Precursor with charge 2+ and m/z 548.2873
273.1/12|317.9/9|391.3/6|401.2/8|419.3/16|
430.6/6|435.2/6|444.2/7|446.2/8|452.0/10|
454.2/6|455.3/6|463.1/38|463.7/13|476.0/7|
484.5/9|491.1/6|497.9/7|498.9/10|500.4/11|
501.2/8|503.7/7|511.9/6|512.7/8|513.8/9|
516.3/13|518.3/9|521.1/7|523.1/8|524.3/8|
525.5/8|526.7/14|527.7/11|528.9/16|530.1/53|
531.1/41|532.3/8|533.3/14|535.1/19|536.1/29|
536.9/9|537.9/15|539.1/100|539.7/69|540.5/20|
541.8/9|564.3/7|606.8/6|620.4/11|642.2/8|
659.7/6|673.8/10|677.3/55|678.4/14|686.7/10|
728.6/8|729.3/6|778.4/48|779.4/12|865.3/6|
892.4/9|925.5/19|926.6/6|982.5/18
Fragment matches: [(533.3, "y5"), (620.4, "y6 +S"), (677.3, "y7 +G"), (778.4, "y8 +T"), (925.5, "y9 +F"), (463.1, "y9^2"), (982.5, "y10 +G"), (419.3, "b4"), (892.4, "b9"), (516.3, "y5-NH3"), (401.2, "b4-H2O"), (391.3, "a4"), (539.1, "precursor-H2O^2"), (678.4, "y7+i"), (779.4, "y8+i"), (926.6, "y9+i")]
Top hit: LGFTGSTEVGK [secure]
Mods: none; Chemical formula: C48H78N12O17; Calculated monoisotopic mass: 1094.5608 Da; Mass error: -0.7 ppm; Explained intensity: 40%; Bond coverage: 7 of 10; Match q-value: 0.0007; Organism: Ceratopteris richardii; Observed mass: 1094.560 Da

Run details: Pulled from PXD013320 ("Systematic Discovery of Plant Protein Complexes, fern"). The material is from Ceratopteris richardii. Conditions of this sample: run type: fraction series; material: frond extract; extract: native extract, size exclusion chromatography. The proteins were cleaved with trypsin. MS/MS acquired on Orbitrap Fusion. MS2 resolution: low (0.5 m/z tolerance).